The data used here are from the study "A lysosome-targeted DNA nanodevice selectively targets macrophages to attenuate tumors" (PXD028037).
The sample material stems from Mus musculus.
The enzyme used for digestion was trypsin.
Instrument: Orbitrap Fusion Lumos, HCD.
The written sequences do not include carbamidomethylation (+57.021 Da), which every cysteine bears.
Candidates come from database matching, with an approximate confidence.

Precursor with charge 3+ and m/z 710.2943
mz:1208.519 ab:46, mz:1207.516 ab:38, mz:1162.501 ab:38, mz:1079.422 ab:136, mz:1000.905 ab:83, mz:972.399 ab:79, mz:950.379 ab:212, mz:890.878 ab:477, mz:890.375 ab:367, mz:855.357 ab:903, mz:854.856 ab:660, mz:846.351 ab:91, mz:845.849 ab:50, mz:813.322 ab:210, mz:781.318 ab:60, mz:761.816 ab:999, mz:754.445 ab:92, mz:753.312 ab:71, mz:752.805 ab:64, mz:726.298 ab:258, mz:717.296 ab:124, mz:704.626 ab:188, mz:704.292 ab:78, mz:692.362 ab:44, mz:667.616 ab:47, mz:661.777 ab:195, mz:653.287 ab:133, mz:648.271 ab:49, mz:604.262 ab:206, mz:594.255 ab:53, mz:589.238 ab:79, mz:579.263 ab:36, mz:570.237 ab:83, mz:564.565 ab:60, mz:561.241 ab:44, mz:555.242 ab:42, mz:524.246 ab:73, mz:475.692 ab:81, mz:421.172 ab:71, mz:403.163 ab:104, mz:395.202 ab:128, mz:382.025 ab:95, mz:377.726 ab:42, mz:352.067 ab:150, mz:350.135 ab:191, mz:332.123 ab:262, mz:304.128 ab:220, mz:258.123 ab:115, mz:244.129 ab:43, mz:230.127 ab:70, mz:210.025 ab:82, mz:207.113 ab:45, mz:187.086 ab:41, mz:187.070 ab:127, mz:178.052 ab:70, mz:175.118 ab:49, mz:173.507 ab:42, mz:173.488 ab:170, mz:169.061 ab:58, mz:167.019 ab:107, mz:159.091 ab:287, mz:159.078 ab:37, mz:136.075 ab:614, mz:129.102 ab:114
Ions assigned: y12^2+ = 761.82; y13^2+ 13C = 855.36; y13^2+ = 854.86; Y immonium = 136.08; y14^2+ 13C = 890.88; y14^2+ = 890.38; W immonium = 159.09; b3-18 = 332.12; y11^2+ = 726.30; y7 = 950.38; y6 = 813.32; y9^2+ = 604.26; y10^2+ = 661.78; b3 = 350.14; parent-18^3+ 13C = 704.63; y8 = 1079.42; y5 = 653.29; y3 = 395.20; b2 = 187.07; y11-18^2+ = 717.30; AW internal = 258.12; b4-18 = 403.16; y13-18^2+ 13C = 846.35; y7^2+ = 475.69; b5-18 = 589.24; parent-18^3+ = 704.29; y4 = 524.25; y12-18^2+ 13C = 753.31; b4 = 421.17; AW-28 internal = 230.13; y12-18^2+ = 752.81; b2-18 = 169.06; y13-18^2+ = 845.85; y1 = 175.12; y15^3+ = 648.27; y9 13C = 1208.52; DK internal = 244.13; y9 = 1207.52; a2 = 159.08
What it could be:
* EGYAWAEDKEHCEEYGR [0.99]
Modified residues: only the fixed ones; Formula: C91H125N25O33S; Theoretical neutral mass: 2127.8592 Da; Error: +0.9 ppm; Backbone bonds with an ion: 14 of 16; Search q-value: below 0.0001